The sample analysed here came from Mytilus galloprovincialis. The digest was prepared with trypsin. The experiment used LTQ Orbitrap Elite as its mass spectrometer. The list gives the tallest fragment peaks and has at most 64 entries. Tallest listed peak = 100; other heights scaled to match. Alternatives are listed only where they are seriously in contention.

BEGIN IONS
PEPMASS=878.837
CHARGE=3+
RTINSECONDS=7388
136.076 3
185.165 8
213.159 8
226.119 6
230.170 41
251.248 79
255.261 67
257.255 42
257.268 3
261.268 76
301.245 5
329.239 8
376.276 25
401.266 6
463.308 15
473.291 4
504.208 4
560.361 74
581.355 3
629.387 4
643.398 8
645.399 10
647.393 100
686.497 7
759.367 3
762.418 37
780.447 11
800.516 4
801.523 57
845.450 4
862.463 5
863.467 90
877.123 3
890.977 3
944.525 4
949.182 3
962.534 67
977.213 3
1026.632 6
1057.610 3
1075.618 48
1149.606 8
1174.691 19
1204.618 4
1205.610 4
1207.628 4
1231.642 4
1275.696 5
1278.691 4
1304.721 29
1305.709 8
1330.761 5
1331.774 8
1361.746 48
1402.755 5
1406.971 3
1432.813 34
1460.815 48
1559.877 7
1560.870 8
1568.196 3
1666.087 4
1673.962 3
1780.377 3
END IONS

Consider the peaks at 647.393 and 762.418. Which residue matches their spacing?
Gap of 115.025 observed, consistent with residue mass 115.027 for aspartate (D).

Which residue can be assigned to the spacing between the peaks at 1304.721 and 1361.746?
A gap of 57.025 fits glycine (G), residue mass 57.021.

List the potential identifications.
(+229.16)-VK(+229.16)DPQYDGVVIVTDSPSK(+229.16) (99%)

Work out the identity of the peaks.
ion	m/z
y4+	647.393
y6+	863.467
y3+	560.361
y7+	962.534
b3+	801.523
y8+	1075.618
b8+	1361.746
b9+	1460.815
cleaved tag	230.170
y5+	762.418
a9+	1432.813
b7+	1304.721
y1+	376.276
y9+	1174.691
y2+	463.308
b10++	780.447
b1+	329.239
int. VI	213.159
int. VI-CO	185.165
b10+ iso1	1560.870
b2+	686.497
b10+	1559.877
b3++	401.266
b5+	1026.632
int. PQ	226.119
a1+	301.245
y6-H2O+	845.450
y7-H2O+	944.525
y4-H2O+	629.387
int. DPQY	504.208
int. K(+229.16)D	473.291
y8-H2O+	1057.610
imm Y	136.076